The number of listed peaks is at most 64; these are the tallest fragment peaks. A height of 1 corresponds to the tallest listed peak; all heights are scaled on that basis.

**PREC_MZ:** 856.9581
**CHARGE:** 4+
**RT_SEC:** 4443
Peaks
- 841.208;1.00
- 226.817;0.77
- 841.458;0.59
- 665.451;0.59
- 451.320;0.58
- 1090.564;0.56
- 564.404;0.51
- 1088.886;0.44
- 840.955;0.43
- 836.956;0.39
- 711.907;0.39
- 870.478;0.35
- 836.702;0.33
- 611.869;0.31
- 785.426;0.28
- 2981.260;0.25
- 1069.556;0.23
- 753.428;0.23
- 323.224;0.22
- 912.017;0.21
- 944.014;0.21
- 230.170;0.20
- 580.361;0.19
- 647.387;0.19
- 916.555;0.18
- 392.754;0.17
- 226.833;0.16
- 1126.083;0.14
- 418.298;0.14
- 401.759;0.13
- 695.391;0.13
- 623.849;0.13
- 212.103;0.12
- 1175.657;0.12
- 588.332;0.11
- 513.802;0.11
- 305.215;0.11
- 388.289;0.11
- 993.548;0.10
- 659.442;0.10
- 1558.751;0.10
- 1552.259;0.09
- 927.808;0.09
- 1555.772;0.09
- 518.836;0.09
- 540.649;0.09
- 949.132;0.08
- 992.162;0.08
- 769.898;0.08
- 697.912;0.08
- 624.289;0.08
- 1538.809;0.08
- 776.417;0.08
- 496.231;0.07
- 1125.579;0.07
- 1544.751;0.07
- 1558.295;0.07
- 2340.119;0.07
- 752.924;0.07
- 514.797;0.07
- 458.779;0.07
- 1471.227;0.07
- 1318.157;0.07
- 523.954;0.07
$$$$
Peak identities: 451.320 y1; 564.404 y2; 665.451 y3; 401.759 y4²⁺; 916.555 y5; 458.779 y5²⁺; 1175.657 y7; 588.332 y7²⁺; 623.849 y8²⁺; 1538.809 y10; 769.898 y10²⁺; 418.298 b1; 518.836 b4²⁺; 611.869 b6²⁺; 647.387 b7²⁺; 711.907 b8²⁺; 785.426 b9²⁺; 870.478 b11²⁺; 944.014 b12²⁺; 1125.579 b15²⁺; 992.162 b21³⁺; 392.754 y4-H2O²⁺; 513.802 y6-H2O²⁺; 776.417 b9-H2O²⁺; 840.955 p-CH4SO⁴⁺; 305.215 whole tag; 841.208 p-CH4SO⁴⁺ iso1; 841.458 p-CH4SO⁴⁺ iso2; 1126.083 b15²⁺ iso1
Putative peptide: [TMTpro]-IK[TMTpro]GEGEAEM[Oxidation]LGFYEAMQNHTIK[TMTpro] - confident, 99%
Modified residues: a TMTpro tag on the N-terminus, a TMTpro tag on K2, oxidation on M9 and a TMTpro tag on K22
Elemental formula: C133[13C]21H245N31[15N]6O45S2
Theoretical neutral mass: 3423.7988 Da
Precursor mass error: +1.3 ppm
Explained intensity: 55%
Bonds covered: 15 of 21

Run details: Proteolysis was carried out with trypsin. Which instrument? Orbitrap Fusion Lumos.